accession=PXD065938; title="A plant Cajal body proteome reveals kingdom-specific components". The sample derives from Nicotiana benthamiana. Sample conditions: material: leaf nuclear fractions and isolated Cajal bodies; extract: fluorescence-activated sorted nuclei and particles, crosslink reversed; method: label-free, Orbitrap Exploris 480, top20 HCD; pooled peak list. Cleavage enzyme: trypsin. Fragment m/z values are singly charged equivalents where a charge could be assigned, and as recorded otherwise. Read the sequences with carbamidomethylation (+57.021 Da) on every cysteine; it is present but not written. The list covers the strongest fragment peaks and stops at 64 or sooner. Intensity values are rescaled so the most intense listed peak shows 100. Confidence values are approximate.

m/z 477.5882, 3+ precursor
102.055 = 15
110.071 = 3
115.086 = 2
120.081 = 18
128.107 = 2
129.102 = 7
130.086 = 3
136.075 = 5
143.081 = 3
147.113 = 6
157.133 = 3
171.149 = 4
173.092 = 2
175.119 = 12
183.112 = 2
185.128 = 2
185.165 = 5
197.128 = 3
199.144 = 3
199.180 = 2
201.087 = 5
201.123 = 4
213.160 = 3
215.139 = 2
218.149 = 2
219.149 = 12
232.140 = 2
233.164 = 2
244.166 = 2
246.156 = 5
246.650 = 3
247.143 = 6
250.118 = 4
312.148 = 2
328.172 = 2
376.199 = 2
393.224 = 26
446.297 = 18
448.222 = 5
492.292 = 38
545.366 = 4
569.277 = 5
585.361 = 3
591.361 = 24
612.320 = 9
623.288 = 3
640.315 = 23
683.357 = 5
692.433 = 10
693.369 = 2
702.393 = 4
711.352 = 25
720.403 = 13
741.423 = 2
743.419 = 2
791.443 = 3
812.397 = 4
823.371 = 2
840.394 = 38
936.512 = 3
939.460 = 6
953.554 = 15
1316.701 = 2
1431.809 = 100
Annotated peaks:
ion	m/z
imm E	102.06
internal-AA-CO	115.09
imm F	120.08
internal-AA	143.08
internal-VV-CO	171.15
internal-AE-CO	173.09
y1	175.12
internal-VV	199.14
internal-AE	201.09
internal-VF-CO	219.15
y2	246.16
y4++	246.65
internal-VF	247.14
b7-NH3++	312.15
b3	328.17
y3-NH3	376.20
y3	393.22
y4	492.29
b6	569.28
y5	591.36
a7	612.32
b7-NH3	623.29
b7	640.32
a8	683.36
y6-H2O	702.39
b8	711.35
y6	720.40
y7	791.44
a9	812.40
b9-NH3	823.37
b9	840.39
b10	939.46
y13	1316.70
Sequence: NGRPSGAAEVVFAR
Probability correct: 99%
Mods: none
Formula: C61H99N21O19
Share of listed intensity explained: 59%
Cleavages seen: 10 of 13
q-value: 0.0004
Measured neutral mass: 1429.743 Da